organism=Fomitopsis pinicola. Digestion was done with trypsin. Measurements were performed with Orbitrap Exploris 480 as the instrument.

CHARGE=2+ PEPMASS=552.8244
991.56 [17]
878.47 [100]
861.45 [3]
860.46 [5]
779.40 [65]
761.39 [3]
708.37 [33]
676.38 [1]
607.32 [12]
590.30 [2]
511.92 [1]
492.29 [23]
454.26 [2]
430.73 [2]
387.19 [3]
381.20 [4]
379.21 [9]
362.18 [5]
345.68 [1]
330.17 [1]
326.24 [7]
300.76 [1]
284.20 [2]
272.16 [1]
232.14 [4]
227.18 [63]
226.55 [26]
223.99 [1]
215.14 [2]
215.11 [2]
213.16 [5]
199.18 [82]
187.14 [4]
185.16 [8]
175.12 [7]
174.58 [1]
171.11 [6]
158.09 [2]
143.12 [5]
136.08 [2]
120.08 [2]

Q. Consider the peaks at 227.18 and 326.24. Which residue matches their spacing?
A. The observed gap, 99.06, agrees with the residue mass of valine (V), 99.07.

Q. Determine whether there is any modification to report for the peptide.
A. Nope.

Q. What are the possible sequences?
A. ILVATDIFGR
Estimated probability: 0.99
Other candidates: none in contention

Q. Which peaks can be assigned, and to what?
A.
- y1 +R, 175.12
- y2 +G, 232.14
- y3 +F, 379.21
- y4 +I, 492.29
- y5 +D, 607.32
- y6 +T, 708.37
- y7 +A, 779.40
- y8 +V, 878.47
- y9 +L, 991.56
- b2 +IL, 227.18
- b3 +V, 326.24
- y1-NH3, 158.09
- y2-NH3, 215.11
- y3-NH3, 362.18
- y5-NH3, 590.30
- y6-H2O^2, 345.68
- y7-H2O, 761.39
- y7-H2O^2, 381.20
- y8-H2O, 860.46
- y8-NH3, 861.45
- y8-H2O^2, 430.73
- a2, 199.18
- internal-VA-CO, 143.12
- internal-VA, 171.11
- internal-LV-CO, 185.16
- internal-LV, 213.16
- internal-VAT, 272.16
- internal-LVA, 284.20
- internal-TDI, 330.17
- internal-VATD, 387.19
- imm F, 120.08

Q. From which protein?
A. ATP-dependent RNA helicase SUB2 (DAEQUDRAFT_728897, A0A165P1T7, Daedalea quercina), residues 356 to 365 (other genes whose proteins hold it: 1).